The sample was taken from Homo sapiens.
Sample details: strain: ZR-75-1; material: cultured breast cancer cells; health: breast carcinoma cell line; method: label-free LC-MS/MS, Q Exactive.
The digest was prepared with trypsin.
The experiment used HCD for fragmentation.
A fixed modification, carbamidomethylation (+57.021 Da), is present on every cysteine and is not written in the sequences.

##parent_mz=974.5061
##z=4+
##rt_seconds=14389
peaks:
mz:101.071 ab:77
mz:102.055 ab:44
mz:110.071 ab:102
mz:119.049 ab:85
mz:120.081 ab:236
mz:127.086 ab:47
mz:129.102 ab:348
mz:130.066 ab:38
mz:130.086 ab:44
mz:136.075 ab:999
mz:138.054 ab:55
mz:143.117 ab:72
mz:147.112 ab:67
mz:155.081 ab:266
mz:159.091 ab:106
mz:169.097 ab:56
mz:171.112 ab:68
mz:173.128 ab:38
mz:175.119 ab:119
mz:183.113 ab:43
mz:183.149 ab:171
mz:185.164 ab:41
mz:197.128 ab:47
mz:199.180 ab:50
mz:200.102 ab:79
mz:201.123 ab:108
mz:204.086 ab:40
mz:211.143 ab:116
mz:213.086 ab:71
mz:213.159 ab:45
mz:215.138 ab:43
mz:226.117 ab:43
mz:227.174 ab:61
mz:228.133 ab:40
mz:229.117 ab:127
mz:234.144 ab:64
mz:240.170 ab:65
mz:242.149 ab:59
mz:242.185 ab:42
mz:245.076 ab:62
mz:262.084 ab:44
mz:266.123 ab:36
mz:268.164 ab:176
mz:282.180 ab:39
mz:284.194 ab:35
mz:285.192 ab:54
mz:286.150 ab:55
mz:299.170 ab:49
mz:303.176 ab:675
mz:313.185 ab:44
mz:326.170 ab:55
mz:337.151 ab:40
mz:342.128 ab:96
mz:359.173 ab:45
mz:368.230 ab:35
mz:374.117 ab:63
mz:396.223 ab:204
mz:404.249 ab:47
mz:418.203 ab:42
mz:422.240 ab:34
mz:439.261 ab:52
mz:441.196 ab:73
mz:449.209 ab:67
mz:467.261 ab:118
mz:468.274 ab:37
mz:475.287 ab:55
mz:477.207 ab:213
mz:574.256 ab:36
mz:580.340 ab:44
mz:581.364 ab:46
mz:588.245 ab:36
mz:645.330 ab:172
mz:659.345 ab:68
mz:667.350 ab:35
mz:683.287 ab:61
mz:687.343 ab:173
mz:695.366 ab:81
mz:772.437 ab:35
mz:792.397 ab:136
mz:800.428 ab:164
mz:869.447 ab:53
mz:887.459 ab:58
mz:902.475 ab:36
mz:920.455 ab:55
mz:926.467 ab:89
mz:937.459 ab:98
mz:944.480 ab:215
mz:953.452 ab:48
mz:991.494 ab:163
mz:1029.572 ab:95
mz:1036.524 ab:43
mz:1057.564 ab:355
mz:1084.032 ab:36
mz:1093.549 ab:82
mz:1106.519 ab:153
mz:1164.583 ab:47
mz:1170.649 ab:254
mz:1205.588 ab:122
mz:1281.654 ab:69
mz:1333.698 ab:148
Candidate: [Gln->pyro-Glu]-QVEHPLLSGLLYPGLQALDEEYLKVDAQFGGIDQR, probability 0.99
PTMs: cyclisation to pyroglutamate on the N-terminus
Chemical formula: C177H272N44O55
Calculated mass: 3893.9840 Da
Mass error: +2.9 ppm
Matched intensity: 74%
Bond coverage: 20 of 34
Organism: Homo sapiens
Precursor neutral mass: 3893.995 Da
Stretches of unproven order: Q1-H4, P13-Q16, A17-L23, G30-I32
Explained peaks:
ion	m/z
imm Q	101.071
imm E	102.055
imm H	110.071
imm F	120.081
int(PG-CO)	127.086
imm Y	136.075
int(GL-CO)	143.117
int(PG)	155.081
int(GL)	171.112
int(LS-CO)	173.128
y1	175.119
a2	183.113
int(PL-CO)	183.149
int(LL-CO)	199.180
int(QA)	200.102
int(LS)	201.123
int(PL)	211.143
int(LL)	227.174
int(GGI)	228.133
int(VE)	229.117
int(LQ)	242.149
int(LK)	242.185
int(DE)	245.076
int(PGL)	268.164
int(GLL)	284.194
y2-NH3	286.150
int(GLQ)	299.170
y2	303.176
int(LQA)	313.185
int(DEE)	374.117
int(PGLQ)	396.223
y3	418.203
int(PGLQA)	467.261
b4	477.207
b5	574.256
int(PGLQAL)	580.340
int(PLLSGL)	581.364
y6	645.330
a6	659.345
b6	687.343
a7	772.437
y7	792.397
b7	800.428
b8-H2O	869.447
b8	887.459
y8	920.455
b9-H2O	926.467
b9	944.480
y9	991.494
a10	1029.572
b10	1057.564
y19++	1084.032
y10	1106.519
b11	1170.649
y11	1205.588
b23++	1281.654
b12	1333.698